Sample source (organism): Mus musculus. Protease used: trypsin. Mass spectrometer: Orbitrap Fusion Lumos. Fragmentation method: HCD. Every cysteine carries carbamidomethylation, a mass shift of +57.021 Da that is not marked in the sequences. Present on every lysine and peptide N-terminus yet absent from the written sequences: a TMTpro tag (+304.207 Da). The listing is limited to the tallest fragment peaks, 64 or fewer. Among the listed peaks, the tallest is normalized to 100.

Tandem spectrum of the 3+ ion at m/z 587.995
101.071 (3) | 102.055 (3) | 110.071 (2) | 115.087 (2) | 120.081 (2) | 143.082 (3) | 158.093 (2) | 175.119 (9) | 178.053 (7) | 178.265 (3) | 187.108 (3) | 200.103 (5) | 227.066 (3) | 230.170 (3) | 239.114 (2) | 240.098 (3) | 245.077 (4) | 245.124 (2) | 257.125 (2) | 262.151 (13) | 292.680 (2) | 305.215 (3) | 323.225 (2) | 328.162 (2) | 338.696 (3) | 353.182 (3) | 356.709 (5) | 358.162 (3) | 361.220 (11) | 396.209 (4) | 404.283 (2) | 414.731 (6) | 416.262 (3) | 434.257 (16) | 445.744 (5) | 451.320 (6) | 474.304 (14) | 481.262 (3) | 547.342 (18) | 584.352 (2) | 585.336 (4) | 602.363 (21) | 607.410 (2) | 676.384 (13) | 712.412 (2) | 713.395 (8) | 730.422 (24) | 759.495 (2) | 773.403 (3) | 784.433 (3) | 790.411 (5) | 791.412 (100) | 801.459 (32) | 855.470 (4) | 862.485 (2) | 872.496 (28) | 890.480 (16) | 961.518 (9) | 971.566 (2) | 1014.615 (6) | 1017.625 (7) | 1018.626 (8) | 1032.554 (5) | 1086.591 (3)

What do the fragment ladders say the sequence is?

Since the precursor at m/z 587.995 has charge 3+, its neutral mass is 1760.963 Da.

y series from the C-terminal end, starting value H2O + H+ (19.018):
y1 175.119: +156.101 = R
y2 262.151: +87.032 = S
y3 361.220: +99.069 = V
y4 474.304: +113.084 = L/I
y5 602.363: +128.059 = Q
y6 730.422: +128.059 = Q
y7 801.459: +71.037 = A
y8 872.496: +71.037 = A
y9 971.566: +99.070 = V
y10 1086.591: +115.025 = D
MH+ exceeds the last y ion by 675.38, corresponding to residues left unassigned

b series, N-terminal residue first, counted from a proton (1.007):
b1 434.257: +433.250 = E with the terminal +304.21
b2 547.342: +113.085 = L/I
b3 676.384: +129.042 = E
b4 791.412: +115.028 = D
b5 890.480: +99.068 = V
b6 961.518: +71.038 = A
b7 1032.554: +71.036 = A

Result: ELEDVAAQQLVSR, 1760.959 Da (calculated). Telling L from I takes more than these masses.

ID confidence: almost certain, 99%
Peaks accounted for:
791.412 → b4
801.459 → y7
872.496 → y8
730.422 → y6
602.363 → y5
547.342 → b2
434.257 → b1
890.480 → b5
474.304 → y4
262.151 → y2
676.384 → b3
361.220 → y3
961.518 → b6
175.119 → y1
713.395 → y6-NH3
356.709 → y6-H2O++
1032.554 → b7
200.103 → int(AQ)
585.336 → y5-NH3
245.077 → int(ED)
855.470 → y8-NH3
187.108 → int(VS)
102.055 → imm. E
784.433 → y7-NH3
101.071 → imm. Q
358.162 → int(LED)
773.403 → b4-H2O
305.215 → cleaved tag
1086.591 → y10
143.082 → int(AA)
227.066 → int(ED-H2O)
257.125 → int(QQ)
245.124 → y2-NH3
328.162 → int(AQQ)
712.412 → y6-H2O
115.087 → int(AA-CO)
971.566 → y9
584.352 → y5-H2O
158.093 → y1-NH3
862.485 → a5
292.680 → y5-H2O++